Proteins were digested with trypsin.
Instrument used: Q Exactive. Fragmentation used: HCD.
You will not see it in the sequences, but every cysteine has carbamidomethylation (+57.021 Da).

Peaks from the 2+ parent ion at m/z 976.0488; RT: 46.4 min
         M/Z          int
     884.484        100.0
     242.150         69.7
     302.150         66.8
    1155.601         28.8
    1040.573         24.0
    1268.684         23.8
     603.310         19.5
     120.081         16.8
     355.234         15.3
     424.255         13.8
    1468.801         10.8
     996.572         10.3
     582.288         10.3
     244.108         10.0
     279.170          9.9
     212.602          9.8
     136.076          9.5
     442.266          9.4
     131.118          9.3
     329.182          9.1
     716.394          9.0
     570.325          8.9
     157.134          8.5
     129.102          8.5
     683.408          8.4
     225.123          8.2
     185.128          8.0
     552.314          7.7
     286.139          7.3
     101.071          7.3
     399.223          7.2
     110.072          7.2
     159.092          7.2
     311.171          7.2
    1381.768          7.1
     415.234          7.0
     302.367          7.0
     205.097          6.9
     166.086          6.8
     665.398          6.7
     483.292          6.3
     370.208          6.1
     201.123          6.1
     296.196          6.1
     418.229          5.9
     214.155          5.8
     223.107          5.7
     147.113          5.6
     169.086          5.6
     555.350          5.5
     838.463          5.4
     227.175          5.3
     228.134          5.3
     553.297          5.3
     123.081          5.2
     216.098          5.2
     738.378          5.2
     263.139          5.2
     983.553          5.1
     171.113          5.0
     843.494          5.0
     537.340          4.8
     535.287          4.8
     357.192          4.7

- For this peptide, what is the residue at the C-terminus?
  K, lysine.

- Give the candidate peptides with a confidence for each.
  IQIQSLIDGVPALGQDGVK (0.99)

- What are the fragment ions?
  [(884.484, "y9"), (242.150, "b2"), (1155.601, "y12"), (1040.573, "y11"), (1268.684, "y13"), (603.310, "y6"), (355.234, "b3"), (1468.801, "y15"), (582.288, "int PALGQD"), (442.266, "int IQSL"), (329.182, "int IQS"), (716.394, "y7"), (570.325, "b5"), (157.134, "int AL-CO"), (129.102, "y1-H2O"), (683.408, "b6"), (225.123, "b2-NH3"), (185.128, "int AL"), (552.314, "b5-H2O"), (286.139, "int IDG"), (101.071, "Q immonium"), (399.223, "int LIDG"), (311.171, "int IQS-H2O"), (1381.768, "y14"), (665.398, "b6-H2O"), (483.292, "b4"), (370.208, "int QIQ"), (201.123, "int SL"), (418.229, "y4"), (214.155, "a2"), (147.113, "y1"), (227.175, "int LI"), (553.297, "b5-NH3"), (216.098, "int QS"), (983.553, "y10"), (171.113, "int LG")]

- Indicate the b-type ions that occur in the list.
  b2, b3, b4, b5 and b6.

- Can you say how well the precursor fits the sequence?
  The expected m/z is 976.0466, making the error +2.3 ppm.

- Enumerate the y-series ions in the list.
  y1, y4, y6, y7, y9, y10, y11, y12, y13, y14 and y15.